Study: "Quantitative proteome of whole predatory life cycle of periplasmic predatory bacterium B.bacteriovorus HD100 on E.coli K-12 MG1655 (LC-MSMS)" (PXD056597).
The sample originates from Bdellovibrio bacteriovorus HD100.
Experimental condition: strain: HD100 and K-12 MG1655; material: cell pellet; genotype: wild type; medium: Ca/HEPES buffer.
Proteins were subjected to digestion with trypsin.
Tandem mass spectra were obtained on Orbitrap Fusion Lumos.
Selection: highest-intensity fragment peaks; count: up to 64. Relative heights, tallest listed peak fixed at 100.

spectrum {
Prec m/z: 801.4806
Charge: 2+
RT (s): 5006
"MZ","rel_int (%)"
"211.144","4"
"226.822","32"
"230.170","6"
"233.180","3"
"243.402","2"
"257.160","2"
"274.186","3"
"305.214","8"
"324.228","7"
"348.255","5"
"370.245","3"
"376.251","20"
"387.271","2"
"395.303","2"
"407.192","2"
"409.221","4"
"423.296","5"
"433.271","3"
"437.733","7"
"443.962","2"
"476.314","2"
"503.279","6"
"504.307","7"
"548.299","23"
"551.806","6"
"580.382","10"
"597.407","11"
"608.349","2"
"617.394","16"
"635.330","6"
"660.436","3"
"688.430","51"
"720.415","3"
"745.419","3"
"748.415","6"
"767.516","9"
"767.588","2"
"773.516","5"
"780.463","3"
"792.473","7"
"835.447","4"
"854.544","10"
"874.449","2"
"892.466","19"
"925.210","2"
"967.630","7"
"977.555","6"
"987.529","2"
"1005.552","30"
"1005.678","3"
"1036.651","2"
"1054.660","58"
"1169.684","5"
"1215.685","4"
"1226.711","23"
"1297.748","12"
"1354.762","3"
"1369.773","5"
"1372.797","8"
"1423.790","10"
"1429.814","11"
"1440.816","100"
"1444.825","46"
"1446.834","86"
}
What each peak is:
mz,ion
274.186,y2+
387.271,y3+
597.407,y5+
767.516,y7+
854.544,y8+
967.630,y9+
1054.660,y10+
1169.684,y11+
1226.711,y12+
376.251,b1+
433.271,b2+
548.299,b3+
635.330,b4+
748.415,b5+
835.447,b6+
892.466,b7+
1005.552,b8+
1215.685,b10+
257.160,y2-NH3+
370.245,y3-NH3+
580.382,y5-NH3+
1036.651,y10-H2O+
874.449,b7-H2O+
348.255,a1+
720.415,a5+
977.555,a8+
792.473,precursor-H2O++
324.228,internal-LPL
423.296,internal-PLLV
305.214,whole tag
Assignment: (tmtpro)-AGDSLSGLPLLVR, 0.99
Modifications: a TMTpro tag on the N-terminus | Formula: C65[13C]7H125N17[15N]2O21 | Calculated monoisotopic mass: 1600.9473 Da | Mass error: -0.4 ppm | Explained intensity: 40% | Bond coverage: 10 of 12 | Protein match: histidine kinase (B9G79_15510, A0A1Z3NBM1) | Location: 246-258 | Organism: Bdellovibrio bacteriovorus | Order not shown by the fragments: P9-L10, V12-R13